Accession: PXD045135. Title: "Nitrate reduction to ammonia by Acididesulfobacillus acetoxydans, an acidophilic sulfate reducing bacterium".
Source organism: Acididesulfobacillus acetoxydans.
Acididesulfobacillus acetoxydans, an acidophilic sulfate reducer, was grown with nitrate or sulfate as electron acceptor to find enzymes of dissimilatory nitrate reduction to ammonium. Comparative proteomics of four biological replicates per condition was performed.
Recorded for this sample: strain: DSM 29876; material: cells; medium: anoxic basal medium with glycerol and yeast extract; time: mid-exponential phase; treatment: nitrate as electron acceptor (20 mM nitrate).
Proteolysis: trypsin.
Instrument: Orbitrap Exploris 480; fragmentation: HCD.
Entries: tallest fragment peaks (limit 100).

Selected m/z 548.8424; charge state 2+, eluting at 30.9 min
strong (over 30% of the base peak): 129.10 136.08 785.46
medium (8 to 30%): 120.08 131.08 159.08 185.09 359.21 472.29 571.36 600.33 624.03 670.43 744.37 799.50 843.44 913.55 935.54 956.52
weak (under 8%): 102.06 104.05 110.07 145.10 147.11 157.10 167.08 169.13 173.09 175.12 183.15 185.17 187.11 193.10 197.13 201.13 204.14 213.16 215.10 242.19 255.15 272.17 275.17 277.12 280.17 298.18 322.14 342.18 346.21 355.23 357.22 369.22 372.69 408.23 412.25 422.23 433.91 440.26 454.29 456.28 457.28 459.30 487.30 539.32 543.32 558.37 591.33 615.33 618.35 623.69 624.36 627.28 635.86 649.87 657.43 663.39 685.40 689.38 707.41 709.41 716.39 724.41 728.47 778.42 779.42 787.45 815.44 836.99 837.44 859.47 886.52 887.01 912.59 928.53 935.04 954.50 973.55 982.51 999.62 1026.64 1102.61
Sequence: PSLAAVVLAAGK - 0.90
PTMs: none
Precursor mass error: +4.6 ppm
Share of listed intensity explained: 18%
Backbone bonds with an ion: 11 of 11
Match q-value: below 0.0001
Protein: Bifunctional protein GlmU (glmU, A0A8S0WVV4)
Organism: Acididesulfobacillus acetoxydans
Labelled peaks: 129.10 [y(1)-18], 147.11 [y(1)], 157.10 [a(2)], 167.08 [b(2)-18], 185.09 [b(2)], 187.11 [y(2)-17], 204.14 [y(2)], 275.17 [y(3)], 280.17 [b(3)-18], 298.18 [b(3)], 346.21 [y(4)], 369.22 [b(4)], 440.26 [b(5)], 459.30 [y(5)], 539.32 [b(6)], 558.37 [y(6)], 657.43 [y(7)], 728.47 [y(8)], 799.50 [y(9)], 912.59 [y(10)], 999.62 [y(11)]
Probably co-isolated: TGYPVFRDEVLKDVVLSPR/4 at m/z 548.31, with 159.08 [b(2)], 175.12 [y(1)], 272.17 [y(2)], 322.14 [b(3)], 359.21 [y(3)], 472.29 [y(4)], 571.36 [y(5)], 670.43 [y(6)], 785.46 [y(7)], 913.55 [y(8)], 1026.64 [y(9)]